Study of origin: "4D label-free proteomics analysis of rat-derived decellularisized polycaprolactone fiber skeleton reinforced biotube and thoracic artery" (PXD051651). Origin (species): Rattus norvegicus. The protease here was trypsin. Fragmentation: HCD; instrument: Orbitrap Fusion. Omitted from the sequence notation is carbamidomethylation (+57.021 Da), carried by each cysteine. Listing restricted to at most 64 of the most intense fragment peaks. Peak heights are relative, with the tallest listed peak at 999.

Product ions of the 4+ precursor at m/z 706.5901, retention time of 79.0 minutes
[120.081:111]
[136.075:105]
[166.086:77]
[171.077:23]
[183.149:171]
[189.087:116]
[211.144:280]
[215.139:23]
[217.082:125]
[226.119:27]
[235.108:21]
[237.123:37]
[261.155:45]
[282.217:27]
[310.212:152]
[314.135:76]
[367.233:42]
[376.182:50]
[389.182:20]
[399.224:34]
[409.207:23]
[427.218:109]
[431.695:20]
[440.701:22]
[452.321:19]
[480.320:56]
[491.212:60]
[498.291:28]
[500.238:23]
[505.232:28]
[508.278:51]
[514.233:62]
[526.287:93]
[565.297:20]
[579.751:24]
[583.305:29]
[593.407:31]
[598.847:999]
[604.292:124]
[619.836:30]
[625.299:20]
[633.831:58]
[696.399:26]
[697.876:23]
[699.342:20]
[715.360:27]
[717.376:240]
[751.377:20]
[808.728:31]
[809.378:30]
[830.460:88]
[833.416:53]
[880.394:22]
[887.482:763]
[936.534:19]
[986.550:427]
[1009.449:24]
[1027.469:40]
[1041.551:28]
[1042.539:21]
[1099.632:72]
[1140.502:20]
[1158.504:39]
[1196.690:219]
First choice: ELSHHEFFMPGLVDTHIHAPQYAF
Match confidence: 0.90
Lower-ranked matches: none found
Modifications: none
Elemental formula: C132H183N33O35S
Calculated mass: 2822.3275 Da
Matched intensity: 15%
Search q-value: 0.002
Neutral mass: 2822.331 Da
Ion assignments:
[120.081:111] "immonium F"
[136.075:105] "immonium Y"
[166.086:77] "y1"
[171.077:23] "n/a"
[183.149:171] "n/a"
[189.087:116] "n/a"
[211.144:280] "n/a"
[215.139:23] "a2"
[217.082:125] "n/a"
[226.119:27] "n/a"
[235.108:21] "n/a"
[237.123:37] "y2"
[261.155:45] "n/a"
[282.217:27] "n/a"
[310.212:152] "n/a"
[314.135:76] "n/a"
[367.233:42] "n/a"
[376.182:50] "n/a"
[389.182:20] "n/a"
[399.224:34] "n/a"
[409.207:23] "n/a"
[427.218:109] "n/a"
[431.695:20] "b7-H2O(2+)"
[440.701:22] "b7(2+)"
[452.321:19] "n/a"
[480.320:56] "n/a"
[491.212:60] "n/a"
[498.291:28] "n/a"
[500.238:23] "n/a"
[505.232:28] "b8-H2O(2+)"
[508.278:51] "n/a"
[514.233:62] "b8(2+)"
[526.287:93] "n/a"
[565.297:20] "n/a"
[579.751:24] "b9(2+)"
[583.305:29] "n/a"
[593.407:31] "n/a"
[598.847:999] "n/a"
[604.292:124] "b5"
[619.836:30] "n/a"
[625.299:20] "y5"
[633.831:58] "n/a"
[696.399:26] "n/a"
[697.876:23] "n/a"
[699.342:20] "n/a"
[715.360:27] "n/a"
[717.376:240] "n/a"
[751.377:20] "n/a"
[808.728:31] "b21(3+)"
[809.378:30] "n/a"
[830.460:88] "n/a"
[833.416:53] "y15(2+)"
[880.394:22] "b7"
[887.482:763] "n/a"
[936.534:19] "n/a"
[986.550:427] "n/a"
[1009.449:24] "b8-H2O"
[1027.469:40] "b8"
[1041.551:28] "n/a"
[1042.539:21] "n/a"
[1099.632:72] "n/a"
[1140.502:20] "b9-H2O"
[1158.504:39] "b9"
[1196.690:219] "n/a"